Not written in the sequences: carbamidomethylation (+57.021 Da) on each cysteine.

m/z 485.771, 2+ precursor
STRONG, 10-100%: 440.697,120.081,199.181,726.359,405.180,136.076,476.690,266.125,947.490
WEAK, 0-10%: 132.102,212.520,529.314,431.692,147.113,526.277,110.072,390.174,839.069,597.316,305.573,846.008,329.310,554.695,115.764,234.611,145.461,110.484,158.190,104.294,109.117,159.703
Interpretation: HQFLAEIL (prob. 99%)
Modified residues: none
Formula: C46H71N11O12
Calculated monoisotopic mass: 969.5284 Da
Explained intensity: 27%
Backbone bonds with an ion: 5 of 7
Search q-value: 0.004
Protein match: Disco-interacting protein 2 homolog B (DIP2B, Q9P265)
Species: Homo sapiens
Observed mass: 969.527 Da
Fragment matches: 132.102 [y1]; 266.125 [b2]; 526.277 [b4]; 597.316 [b5]; 726.359 [b6]; 110.072 [immonium H]; 120.081 [immonium F]

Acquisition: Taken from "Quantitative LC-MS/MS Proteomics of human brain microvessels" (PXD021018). Taxonomy: Homo sapiens. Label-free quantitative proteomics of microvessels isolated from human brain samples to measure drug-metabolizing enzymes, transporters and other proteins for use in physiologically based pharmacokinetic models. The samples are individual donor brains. Experimental condition: material: brain microvessels; extract: tryptic peptides (FASP). Digestion protease: trypsin. These are HCD spectra acquired on Q Exactive HF.